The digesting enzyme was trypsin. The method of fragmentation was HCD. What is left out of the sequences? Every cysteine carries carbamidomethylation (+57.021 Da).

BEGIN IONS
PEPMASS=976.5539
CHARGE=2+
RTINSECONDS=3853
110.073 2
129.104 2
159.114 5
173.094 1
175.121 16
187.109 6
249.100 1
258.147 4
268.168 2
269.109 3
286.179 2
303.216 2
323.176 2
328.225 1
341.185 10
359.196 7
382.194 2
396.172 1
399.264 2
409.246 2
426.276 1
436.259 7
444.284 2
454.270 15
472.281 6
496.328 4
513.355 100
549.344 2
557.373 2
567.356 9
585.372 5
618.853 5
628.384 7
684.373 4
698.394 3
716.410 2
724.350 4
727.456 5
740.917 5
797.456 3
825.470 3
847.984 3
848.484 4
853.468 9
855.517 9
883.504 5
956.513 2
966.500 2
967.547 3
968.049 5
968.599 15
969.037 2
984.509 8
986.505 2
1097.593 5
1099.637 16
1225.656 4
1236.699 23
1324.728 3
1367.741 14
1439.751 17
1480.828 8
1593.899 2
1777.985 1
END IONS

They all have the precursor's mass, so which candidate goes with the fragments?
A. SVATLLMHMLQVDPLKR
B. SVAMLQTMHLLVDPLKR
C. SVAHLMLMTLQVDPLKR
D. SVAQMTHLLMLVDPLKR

A
Matched b and y fragment ions: 31 for A, 13 for B, 17 for C and 13 for D.

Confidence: 99%
Fragment matches:
H immonium: 110.073
a2: 159.114
AT internal: 173.094
y1: 175.121
b2: 187.109
b3: 258.147
ATL-18 internal: 268.168
MH internal: 269.109
ATL internal: 286.179
y2: 303.216
TLL internal: 328.225
b4-18: 341.185
b4: 359.196
LMH internal: 382.194
ATLL internal: 399.264
a5: 444.284
b5-18: 454.270
b5: 472.281
y4-17: 496.328
y4: 513.355
a6: 557.373
b6-18: 567.356
b6: 585.372
y10(2+): 618.853
y5: 628.384
y11(2+): 684.373
b7-18: 698.394
b7: 716.410
y6: 727.456
y12(2+): 740.917
y13(2+): 797.456
a8: 825.470
y14(2+): 847.984
y14(2+) 13C: 848.484
b8: 853.468
y7: 855.517
y15(2+): 883.504
a9: 956.513
b9-18: 966.500
precursor-18(2+): 967.547
precursor-17(2+): 968.049
y8: 968.599
b9: 984.509
b10: 1097.593
y9: 1099.637
b11: 1225.656
y10: 1236.699
b12: 1324.728
y11: 1367.741
b13: 1439.751
y12: 1480.828
y13: 1593.899
b16: 1777.985